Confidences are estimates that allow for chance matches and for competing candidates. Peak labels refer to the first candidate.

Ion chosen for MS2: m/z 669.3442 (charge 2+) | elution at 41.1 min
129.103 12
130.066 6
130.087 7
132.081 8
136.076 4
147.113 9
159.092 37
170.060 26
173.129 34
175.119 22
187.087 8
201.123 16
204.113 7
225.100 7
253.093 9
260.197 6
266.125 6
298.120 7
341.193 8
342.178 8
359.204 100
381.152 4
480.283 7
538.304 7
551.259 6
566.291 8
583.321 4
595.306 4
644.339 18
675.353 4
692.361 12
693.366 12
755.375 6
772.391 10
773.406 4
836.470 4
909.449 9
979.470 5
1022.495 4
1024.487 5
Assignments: y1 +R 175.119, y3 +PS 359.204, y6 +GID 644.339, y7 +Q 772.391, y8 +H 909.449, y9 +D 1024.487, b2 +SL 201.123, b5 +LDH 566.291, b9 979.470, y3-H2O 341.193, y3-NH3 342.178, y7-NH3 755.375, a2 173.129, int. DH-CO 225.100, int. DH 253.093, int. HQ 266.125, int. DHQ 381.152
Proposed peptide: SLLDHQGIDPSR (near certain, 99%)
Calculated monoisotopic mass: 1336.6735 Da | Protein: Bifunctional aspartokinase/homoserine dehydrogenase (metL, B4F180) | Residues whose order the peaks leave open: S1-L2, G7-D9, P10-S11

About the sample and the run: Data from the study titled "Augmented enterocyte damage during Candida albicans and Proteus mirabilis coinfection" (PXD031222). The study covers Candida albicans and Proteus mirabilis HI4320. Conditions of this sample: strain: HI4320; medium: KBM cell culture medium; treatment: none (unconditioned medium); time: 5 h. Digestion protease: trypsin. Acquisition instrument: Q Exactive HF.